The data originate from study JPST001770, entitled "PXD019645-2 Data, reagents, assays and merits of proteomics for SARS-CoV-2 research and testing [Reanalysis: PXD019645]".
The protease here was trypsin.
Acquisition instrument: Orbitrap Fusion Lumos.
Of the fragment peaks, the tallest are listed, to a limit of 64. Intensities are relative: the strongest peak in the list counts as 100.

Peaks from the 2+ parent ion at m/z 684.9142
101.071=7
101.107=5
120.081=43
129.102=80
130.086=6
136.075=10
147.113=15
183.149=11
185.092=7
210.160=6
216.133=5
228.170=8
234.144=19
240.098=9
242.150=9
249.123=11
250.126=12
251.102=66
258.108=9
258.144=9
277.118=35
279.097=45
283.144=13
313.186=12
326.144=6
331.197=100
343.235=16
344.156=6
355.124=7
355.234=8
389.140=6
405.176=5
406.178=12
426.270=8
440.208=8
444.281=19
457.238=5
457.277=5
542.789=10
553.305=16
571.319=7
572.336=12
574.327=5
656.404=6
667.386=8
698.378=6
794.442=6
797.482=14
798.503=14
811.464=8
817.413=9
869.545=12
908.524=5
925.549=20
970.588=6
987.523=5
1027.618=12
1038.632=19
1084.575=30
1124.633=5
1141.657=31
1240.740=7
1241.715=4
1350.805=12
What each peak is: y1 = 147.113, y2 = 234.144, y3 = 331.197, y4 = 444.281, y5 = 572.336, y7 = 798.503, y8 = 869.545, y9 = 970.588, y10 = 1027.618, y11 = 1141.657, y12 = 1240.740, b2 = 228.170, b6 = 571.319, b8 = 797.482, b9 = 925.549, b10 = 1038.632, y1-H2O = 129.102, y1-NH3 = 130.086, y2-H2O = 216.133, y3-H2O = 313.186, y4-H2O = 426.270, y11-NH3 = 1124.633, b2-H2O = 210.160, b6-H2O = 553.305, b7-NH3 = 667.386, b9-NH3 = 908.524, a1 = 101.107, internal PS = 185.092, internal IQ = 242.150, internal NGTA = 344.156, internal IIQ = 355.234, Q immonium = 101.071
What it could be:
1. KVNGTAIIQLPSK	99%
Elemental formula: C61H109N17O18; Theoretical neutral mass: 1367.8136 Da; Mass error: +0.1 ppm; Cleavages seen: 11 of 12; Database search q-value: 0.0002; Observed mass: 1367.814 Da; Stretches of unproven order: none